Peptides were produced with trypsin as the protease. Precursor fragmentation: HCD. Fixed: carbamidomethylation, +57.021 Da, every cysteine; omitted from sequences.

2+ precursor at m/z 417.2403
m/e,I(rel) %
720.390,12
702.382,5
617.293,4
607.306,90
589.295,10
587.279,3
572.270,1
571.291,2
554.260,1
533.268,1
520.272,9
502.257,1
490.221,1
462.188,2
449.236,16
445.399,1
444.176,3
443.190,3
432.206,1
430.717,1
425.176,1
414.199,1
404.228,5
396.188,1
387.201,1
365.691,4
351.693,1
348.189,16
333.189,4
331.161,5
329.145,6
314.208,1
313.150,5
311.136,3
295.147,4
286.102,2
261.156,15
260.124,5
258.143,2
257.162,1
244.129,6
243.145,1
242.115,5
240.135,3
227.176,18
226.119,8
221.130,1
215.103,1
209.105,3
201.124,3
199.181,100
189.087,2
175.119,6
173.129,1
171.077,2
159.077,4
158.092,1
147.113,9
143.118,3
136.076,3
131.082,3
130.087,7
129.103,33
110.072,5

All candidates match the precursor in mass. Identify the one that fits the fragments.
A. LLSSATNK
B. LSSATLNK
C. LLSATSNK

C.

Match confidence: very high, 99%
Ions assigned: 147.113 y1+, 261.156 y2+, 348.189 y3+, 449.236 y4+, 520.272 y5+, 607.306 y6+, 720.390 y7+, 227.176 b2+, 314.208 b3+, 129.103 y1-H2O+, 130.087 y1-NH3+, 243.145 y2-H2O+, 244.129 y2-NH3+, 331.161 y3-NH3+, 432.206 y4-NH3+, 589.295 y6-H2O+, 702.382 y7-H2O+, 351.693 y7-H2O++, 199.181 a2+, 131.082 internal SA-CO, 159.077 internal SA, 171.077 internal TS-H2O, 173.129 internal LS-CO, 189.087 internal TS, 201.124 internal LS, 242.115 internal SAT-H2O, 260.124 internal SAT